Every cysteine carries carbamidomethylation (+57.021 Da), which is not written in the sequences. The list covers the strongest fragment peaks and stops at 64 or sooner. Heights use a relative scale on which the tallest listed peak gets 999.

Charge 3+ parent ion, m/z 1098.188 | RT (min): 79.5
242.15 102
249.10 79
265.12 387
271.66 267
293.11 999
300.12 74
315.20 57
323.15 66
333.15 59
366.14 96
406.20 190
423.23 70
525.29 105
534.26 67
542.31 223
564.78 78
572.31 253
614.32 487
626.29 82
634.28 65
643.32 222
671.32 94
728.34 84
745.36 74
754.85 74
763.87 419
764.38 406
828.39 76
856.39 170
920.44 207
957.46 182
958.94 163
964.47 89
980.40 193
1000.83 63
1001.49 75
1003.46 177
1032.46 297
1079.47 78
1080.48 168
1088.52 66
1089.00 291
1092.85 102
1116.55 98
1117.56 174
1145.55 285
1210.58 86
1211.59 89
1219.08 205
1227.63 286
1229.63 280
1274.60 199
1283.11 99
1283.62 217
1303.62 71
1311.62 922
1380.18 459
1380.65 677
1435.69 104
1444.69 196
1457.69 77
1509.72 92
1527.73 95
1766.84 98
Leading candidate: YEIQHGQFLIFTCEPSDVFYFEPNRR (high)
Calculated monoisotopic mass: 3291.5448 Da
Matched intensity: 72%
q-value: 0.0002
Source protein: EGF-like domain-containing protein (DPMN_153807, A0A9D4J994)
Taxon: Dreissena polymorpha
Measured neutral mass: 3291.542 Da
Labelled peaks: 542.31 y4, 271.66 y4^2, 564.78 y8^2, 1227.63 y9, 614.32 y9^2, 763.87 y12^2, 828.39 y13^2, 958.94 y15^2, 1032.46 y16^2, 1089.00 y17^2, 1145.55 y18^2, 1219.08 y19^2, 1283.11 y20^2, 1380.18 y22^2, 1000.83 y24^3, 293.11 b2, 406.20 b3, 534.26 b4, 671.32 b5, 728.34 b6, 856.39 b7, 1003.46 b8, 1116.55 b9, 1229.63 b10, 1766.84 b14, 1311.62 b21^2, 525.29 y4-NH3, 964.47 y7-NH3, 1210.58 y9-NH3, 1509.72 y12-NH3, 1080.48 y17-NH3^2, 1274.60 y20-NH3^2, 1435.69 y23-NH3^2, 265.12 a2, 643.32 a5, 242.15 internal-IQ, 300.12 internal-PSD, 323.15 internal-QHG, 333.15 internal-GQF, 1211.59 y9-NH3 iso1, 1283.62 y20^2 iso1

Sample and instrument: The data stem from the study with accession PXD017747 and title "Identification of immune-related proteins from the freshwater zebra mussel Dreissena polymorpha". The origin of the sample is Dreissena polymorpha. Peptides were generated by digestion with trypsin. Mass spectrometer used: Q Exactive HF.